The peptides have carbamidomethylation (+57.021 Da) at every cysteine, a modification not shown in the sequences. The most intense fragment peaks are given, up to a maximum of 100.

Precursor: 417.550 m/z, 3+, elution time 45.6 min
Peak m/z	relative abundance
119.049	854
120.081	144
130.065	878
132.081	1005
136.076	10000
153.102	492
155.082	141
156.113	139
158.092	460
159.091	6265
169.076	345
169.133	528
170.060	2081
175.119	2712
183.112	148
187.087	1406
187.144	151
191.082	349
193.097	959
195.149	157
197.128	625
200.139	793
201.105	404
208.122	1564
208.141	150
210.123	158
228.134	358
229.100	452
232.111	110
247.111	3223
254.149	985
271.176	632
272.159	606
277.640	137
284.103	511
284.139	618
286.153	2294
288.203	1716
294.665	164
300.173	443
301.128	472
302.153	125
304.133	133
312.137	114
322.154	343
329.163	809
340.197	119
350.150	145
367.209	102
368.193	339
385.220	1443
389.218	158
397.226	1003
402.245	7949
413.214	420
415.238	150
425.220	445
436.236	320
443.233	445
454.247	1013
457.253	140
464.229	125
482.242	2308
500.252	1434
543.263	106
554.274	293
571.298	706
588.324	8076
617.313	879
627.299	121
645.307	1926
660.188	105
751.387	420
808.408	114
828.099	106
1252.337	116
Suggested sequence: PMTLGYWNIR
Estimated confidence: 0.99
PTMs: none
Chemical formula: C58H87N15O14S
Share of listed intensity explained: 70%
Cleavages seen: 7 of 9
Source protein: Glutathione S-transferase Mu 2 (GSTM2, P28161)
Residues: 2-11
Measured neutral mass: 1249.628 Da
Fragment matches: y1 +R at 175.119; y2 +I at 288.203; y3 +N at 402.245; y4 +W at 588.324; y4++ at 294.665; y5 +Y at 751.387; y6 +G at 808.408; b2 +PM at 229.100; b4 +TL at 443.233; b5 +G at 500.252; y1-NH3 at 158.092; y2-NH3 at 271.176; y3-NH3 at 385.220; y4-NH3 at 571.298; y4-NH3++ at 286.153; b3-H2O at 312.137; b4-H2O at 425.220; b5-H2O at 482.242; b6-H2O at 645.307; a2 at 201.105; a3 at 302.153; a4 at 415.238; int(NI-CO) at 200.139; int(NI) at 228.134; int(TLG-H2O) at 254.149; int(TLG) at 272.159; int(WN) at 301.128; int(YW-CO) at 322.154; int(YW) at 350.150; imm. Y at 136.076; imm. W at 159.091

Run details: Source organism: Homo sapiens. Peptides were produced with trypsin as the protease. Precursor fragmentation: HCD.